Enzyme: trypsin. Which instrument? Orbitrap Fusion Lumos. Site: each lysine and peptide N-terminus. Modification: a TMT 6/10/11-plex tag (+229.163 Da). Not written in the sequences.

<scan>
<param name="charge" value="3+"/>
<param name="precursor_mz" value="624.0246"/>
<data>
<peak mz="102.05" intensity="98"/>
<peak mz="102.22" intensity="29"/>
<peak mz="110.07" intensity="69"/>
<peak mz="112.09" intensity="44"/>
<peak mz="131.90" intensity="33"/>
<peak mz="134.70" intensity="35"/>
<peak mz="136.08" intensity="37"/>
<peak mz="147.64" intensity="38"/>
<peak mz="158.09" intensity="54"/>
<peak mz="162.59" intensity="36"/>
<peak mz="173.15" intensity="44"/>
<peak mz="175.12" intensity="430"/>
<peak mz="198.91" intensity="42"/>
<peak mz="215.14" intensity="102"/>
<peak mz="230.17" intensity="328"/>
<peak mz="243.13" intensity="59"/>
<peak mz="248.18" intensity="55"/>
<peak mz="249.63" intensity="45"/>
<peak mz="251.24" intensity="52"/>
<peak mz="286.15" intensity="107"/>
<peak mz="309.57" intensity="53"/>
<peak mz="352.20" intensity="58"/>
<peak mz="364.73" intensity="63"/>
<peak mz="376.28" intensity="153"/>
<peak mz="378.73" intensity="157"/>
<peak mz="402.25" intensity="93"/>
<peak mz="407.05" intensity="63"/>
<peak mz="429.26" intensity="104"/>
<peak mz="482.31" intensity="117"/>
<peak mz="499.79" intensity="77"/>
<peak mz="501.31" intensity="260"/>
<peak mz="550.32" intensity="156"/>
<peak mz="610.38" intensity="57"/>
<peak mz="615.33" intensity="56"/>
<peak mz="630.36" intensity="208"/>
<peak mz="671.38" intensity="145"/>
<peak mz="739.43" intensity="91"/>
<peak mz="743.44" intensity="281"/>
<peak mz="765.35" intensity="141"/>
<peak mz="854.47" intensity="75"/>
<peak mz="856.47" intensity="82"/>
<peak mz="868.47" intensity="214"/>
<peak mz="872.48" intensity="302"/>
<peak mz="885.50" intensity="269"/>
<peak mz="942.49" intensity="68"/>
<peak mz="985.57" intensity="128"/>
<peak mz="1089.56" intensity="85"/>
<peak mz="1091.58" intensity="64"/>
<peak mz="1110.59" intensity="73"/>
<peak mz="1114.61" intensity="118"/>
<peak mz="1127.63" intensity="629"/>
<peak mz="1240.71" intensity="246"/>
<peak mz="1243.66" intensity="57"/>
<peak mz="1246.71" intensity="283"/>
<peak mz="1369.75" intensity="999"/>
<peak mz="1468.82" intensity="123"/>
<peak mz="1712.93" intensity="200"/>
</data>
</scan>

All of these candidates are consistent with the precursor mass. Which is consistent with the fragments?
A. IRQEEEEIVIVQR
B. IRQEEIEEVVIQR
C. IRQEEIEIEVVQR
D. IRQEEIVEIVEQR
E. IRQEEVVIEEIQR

IRQEEIEIEVVQR, listed as C. Matched b and y ions per candidate: 8 for A, 10 for B, 16 for C, 8 for D and 6 for E.

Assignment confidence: confident
Peaks accounted for:
102.05	immonium E
112.09	immonium R-NH3
158.09	y1-NH3
175.12	y1
215.14	internal EI-CO
230.17	intact tag
243.13	internal EI
286.15	y2-NH3
378.73	b4 2+
402.25	y3
499.79	b6 2+
501.31	y4
610.38	b3-NH3
630.36	y5
739.43	b4-NH3
743.44	y6
854.47	y7-H2O
868.47	b5-NH3
872.48	y7
885.50	b5
985.57	y8
1110.59	b7-NH3
1114.61	y9
1127.63	b7
1240.71	b8
1243.66	y10
1369.75	b9
1468.82	b10